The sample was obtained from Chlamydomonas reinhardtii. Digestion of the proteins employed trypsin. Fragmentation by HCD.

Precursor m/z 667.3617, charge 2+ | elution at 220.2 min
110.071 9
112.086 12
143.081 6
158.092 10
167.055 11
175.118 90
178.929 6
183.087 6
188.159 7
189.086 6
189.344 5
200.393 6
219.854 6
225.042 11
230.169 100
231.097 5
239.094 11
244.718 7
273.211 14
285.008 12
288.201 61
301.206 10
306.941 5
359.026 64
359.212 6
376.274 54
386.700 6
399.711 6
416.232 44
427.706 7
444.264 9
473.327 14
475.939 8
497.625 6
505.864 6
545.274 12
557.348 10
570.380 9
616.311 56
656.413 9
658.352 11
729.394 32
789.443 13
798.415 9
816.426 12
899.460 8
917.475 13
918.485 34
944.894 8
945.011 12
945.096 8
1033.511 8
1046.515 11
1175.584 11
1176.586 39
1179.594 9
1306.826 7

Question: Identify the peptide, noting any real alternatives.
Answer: [TMT6plex]-ADEALSTELR - 99%

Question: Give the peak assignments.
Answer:
y1 +R 175.118
y2 +L 288.201
y7 789.443
y8 +E 918.485
y9 +D 1033.511
b1 +[TMT6plex]-A 301.206
b2 +D 416.232
b3 +E 545.274
b4 +A 616.311
b5 +L 729.394
b6 +S 816.426
b7 +T 917.475
b8 +E 1046.515
y1-NH3 158.092
b6-H2O 798.415
b7-H2O 899.460
a1 273.211
p-H2O²⁺ 658.352
internal ST 189.086
internal TE 231.097
imm. R-NH3 112.086
cleaved tag 230.169

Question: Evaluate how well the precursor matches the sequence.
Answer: Referenced to the computed m/z of 667.3617, the error is 0.0 ppm.

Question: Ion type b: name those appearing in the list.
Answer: b1, b2, b3, b4, b5, b6, b7 and b8.

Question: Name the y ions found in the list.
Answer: y1, y2, y7, y8 and y9.

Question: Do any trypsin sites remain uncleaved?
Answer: No, none.